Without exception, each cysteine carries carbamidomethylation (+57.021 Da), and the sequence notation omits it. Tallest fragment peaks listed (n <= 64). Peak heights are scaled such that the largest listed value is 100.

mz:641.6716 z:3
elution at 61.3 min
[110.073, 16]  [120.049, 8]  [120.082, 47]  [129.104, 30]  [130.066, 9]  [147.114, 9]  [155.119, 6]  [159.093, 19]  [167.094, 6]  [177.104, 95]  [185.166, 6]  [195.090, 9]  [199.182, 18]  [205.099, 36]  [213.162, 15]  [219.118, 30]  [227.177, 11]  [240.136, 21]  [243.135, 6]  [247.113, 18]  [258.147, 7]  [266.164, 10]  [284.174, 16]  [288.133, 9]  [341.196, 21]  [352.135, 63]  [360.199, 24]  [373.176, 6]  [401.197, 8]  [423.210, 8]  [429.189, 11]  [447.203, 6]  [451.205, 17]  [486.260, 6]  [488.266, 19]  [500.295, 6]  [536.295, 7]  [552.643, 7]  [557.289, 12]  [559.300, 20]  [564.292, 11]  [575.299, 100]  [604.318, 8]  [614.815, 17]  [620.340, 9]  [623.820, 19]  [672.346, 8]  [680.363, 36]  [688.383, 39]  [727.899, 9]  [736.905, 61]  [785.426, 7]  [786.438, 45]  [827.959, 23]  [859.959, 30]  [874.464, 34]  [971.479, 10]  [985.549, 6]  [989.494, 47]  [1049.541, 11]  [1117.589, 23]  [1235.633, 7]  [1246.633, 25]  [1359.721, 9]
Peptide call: GFM[+15.9949]VLIEKDWISFGHK (almost certain)
Mods: oxidation on M3
Molecular formula: C91H135N21O23S
Theoretical neutral mass: 1921.9760 Da
Share of listed intensity explained: 94%
Backbone bonds with an ion: 14 of 15
Peaks accounted for:
[110.073, 16](Imm-H)  [120.049, 8](?)  [120.082, 47](Imm-F)  [129.104, 30](y1-18)  [130.066, 9](?)  [147.114, 9](y1)  [155.119, 6](?)  [159.093, 19](Imm-W)  [167.094, 6](int GH-28)  [177.104, 95](a2)  [185.166, 6](int VL-28)  [195.090, 9](int GH)  [199.182, 18](int LI-28)  [205.099, 36](b2)  [213.162, 15](int VL)  [219.118, 30](int M[+15.9949]V-28)  [227.177, 11](int LI)  [240.136, 21](int EK-18)  [243.135, 6](int IE)  [247.113, 18](int M[+15.9949]V)  [258.147, 7](int EK)  [266.164, 10](y2-18)  [284.174, 16](y2)  [288.133, 9](?)  [341.196, 21](y3)  [352.135, 63](b3)  [360.199, 24](int M[+15.9949]VL)  [373.176, 6](int EKD)  [401.197, 8](?)  [423.210, 8](a4)  [429.189, 11](int SFGH)  [447.203, 6](?)  [451.205, 17](b4)  [486.260, 6](int IEKD)  [488.266, 19](y4)  [500.295, 6](b5-64)  [536.295, 7](a5)  [552.643, 7](?)  [557.289, 12](y5-18)  [559.300, 20](y9^2)  [564.292, 11](b5)  [575.299, 100](y5)  [604.318, 8](?)  [614.815, 17](y10-18^2)  [620.340, 9](prec-64^3)  [623.820, 19](y10^2)  [672.346, 8](?)  [680.363, 36](y11^2)  [688.383, 39](y6)  [727.899, 9](y12-18^2)  [736.905, 61](y12^2)  [785.426, 7](?)  [786.438, 45](y13^2)  [827.959, 23](y14-64^2)  [859.959, 30](y14^2)  [874.464, 34](y7)  [971.479, 10](y8-18)  [985.549, 6](b9-64)  [989.494, 47](y8)  [1049.541, 11](b9)  [1117.589, 23](y9)  [1235.633, 7](b10)  [1246.633, 25](y10)  [1359.721, 9](y11)

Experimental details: Biological source: Homo sapiens. Proteins were digested with trypsin. Fragmentation: HCD.